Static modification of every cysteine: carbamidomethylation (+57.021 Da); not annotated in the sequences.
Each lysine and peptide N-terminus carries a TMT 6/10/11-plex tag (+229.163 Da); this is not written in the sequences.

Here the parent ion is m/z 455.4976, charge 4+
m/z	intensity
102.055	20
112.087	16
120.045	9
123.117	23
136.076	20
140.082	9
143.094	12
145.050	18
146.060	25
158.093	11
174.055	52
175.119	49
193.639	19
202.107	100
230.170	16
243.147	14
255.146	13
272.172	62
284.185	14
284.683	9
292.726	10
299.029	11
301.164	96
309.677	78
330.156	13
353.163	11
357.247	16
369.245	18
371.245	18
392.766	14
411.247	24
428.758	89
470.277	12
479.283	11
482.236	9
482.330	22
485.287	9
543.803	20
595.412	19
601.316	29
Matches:
#1 RLIEDTEDW[Trp->Kynurenin]RPR (confidence 90%)
PTMs: oxidation to kynurenine on W9
Formula: C75[13C]4H128N23[15N]O25
Precursor error: +1.4 ppm
Matched intensity: 61%
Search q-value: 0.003
From protein: PDZ and LIM domain protein 5 (Pdlim5, Q8CI51)
Taxon: Mus musculus
Precursor neutral mass: 1817.961 Da
Stretches of unproven order: L2-E4, W9-R10
Assigned peaks: 175.119 y1, 272.172 y2, 309.677 y4^2+, 482.236 y7^2+, 193.639 b1^2+, 371.245 b4^2+, 428.758 b5^2+, 479.283 b6^2+, 543.803 b7^2+, 601.316 b8^2+, 158.093 y1-NH3, 255.146 y2-NH3, 411.247 y3-NH3, 301.164 y4-NH3^2+, 482.330 b2-NH3, 595.412 b3-NH3, 470.277 b6-H2O^2+, 102.055 Imm-E, 112.087 Imm-R-NH3, 230.170 tag ion

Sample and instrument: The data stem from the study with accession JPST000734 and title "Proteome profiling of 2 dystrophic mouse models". The analysed material came from Mus musculus. The sample: strain: C57BL/6 background; material: tibialis anterior muscle; health: mixed: healthy and Duchenne muscular dystrophy models; multiplexed genotypes: wild type, mdx, mdx52 (3 mice each); fraction: IEF fraction 72. Peptides were produced with trypsin as the protease. Tandem mass spectra were obtained on Q Exactive by means of HCD fragmentation.